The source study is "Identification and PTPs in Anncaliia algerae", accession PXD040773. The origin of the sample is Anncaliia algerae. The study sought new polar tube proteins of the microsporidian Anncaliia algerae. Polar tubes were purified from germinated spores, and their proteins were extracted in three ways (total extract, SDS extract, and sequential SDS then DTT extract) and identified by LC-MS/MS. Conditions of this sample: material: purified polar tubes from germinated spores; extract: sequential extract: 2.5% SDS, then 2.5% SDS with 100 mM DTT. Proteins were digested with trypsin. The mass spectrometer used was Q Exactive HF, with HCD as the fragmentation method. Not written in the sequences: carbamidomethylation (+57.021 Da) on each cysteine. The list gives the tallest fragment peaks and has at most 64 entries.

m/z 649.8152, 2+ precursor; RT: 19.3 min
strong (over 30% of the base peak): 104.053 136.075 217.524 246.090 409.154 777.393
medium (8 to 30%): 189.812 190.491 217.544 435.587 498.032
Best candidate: MNYLMQQGVSK
Confidence in the match: 90%
Mods: none
Elemental formula: C55H91N15O17S2
Monoisotopic mass: 1297.6159 Da
Precursor error: -0.0 ppm
Explained intensity: 60%
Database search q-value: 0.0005
Source protein: T-complex protein 1, delta subunit (H312_00312, A0A059F5L4)
Residues: 100-110
Observed mass: 1297.616 Da
Order not shown by the fragments: M1-N2, M5-K11
Fragment annotation:
104.053 M immonium
136.075 Y immonium
246.090 b2
409.154 b3
777.393 y7